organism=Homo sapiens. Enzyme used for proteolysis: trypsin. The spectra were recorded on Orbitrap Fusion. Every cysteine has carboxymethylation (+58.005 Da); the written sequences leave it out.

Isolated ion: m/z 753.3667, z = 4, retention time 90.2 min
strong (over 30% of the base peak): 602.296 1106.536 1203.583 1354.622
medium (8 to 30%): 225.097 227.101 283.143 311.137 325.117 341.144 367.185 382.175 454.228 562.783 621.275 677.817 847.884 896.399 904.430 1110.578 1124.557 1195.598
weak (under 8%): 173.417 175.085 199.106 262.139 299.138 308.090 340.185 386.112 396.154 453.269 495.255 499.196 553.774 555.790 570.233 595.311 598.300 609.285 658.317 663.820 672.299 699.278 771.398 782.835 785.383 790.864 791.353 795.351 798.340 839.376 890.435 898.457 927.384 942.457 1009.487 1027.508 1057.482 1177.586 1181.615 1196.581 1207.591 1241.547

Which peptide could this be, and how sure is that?
SHCIAEVEKDAIPENLPPLTADFAEDK
Conf.: confident, 99%

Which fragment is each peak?
199.106: int PE-CO
225.097: b2
227.101: int PE
262.139: y2
340.185: int IPE
341.144: int PEN
386.112: b3
454.228: int IPEN
499.196: b4
553.774: y10 2+
570.233: b5
595.311: int PPLTAD
602.296: y11 2+
609.285: y5
621.275: b11 2+
677.817: b12 2+
699.278: b6
771.398: y21 3+
790.864: b14 2+
795.351: y7
798.340: b7
839.376: b15-NH3 2+
847.884: b15 2+
896.399: y8
904.430: b16 2+
927.384: b8
1009.487: y9
1106.536: y10
1203.583: y11
1241.547: b11
1354.622: b12

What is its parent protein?
Albumin (ALB, P02769, Bos taurus), residues 310 to 336.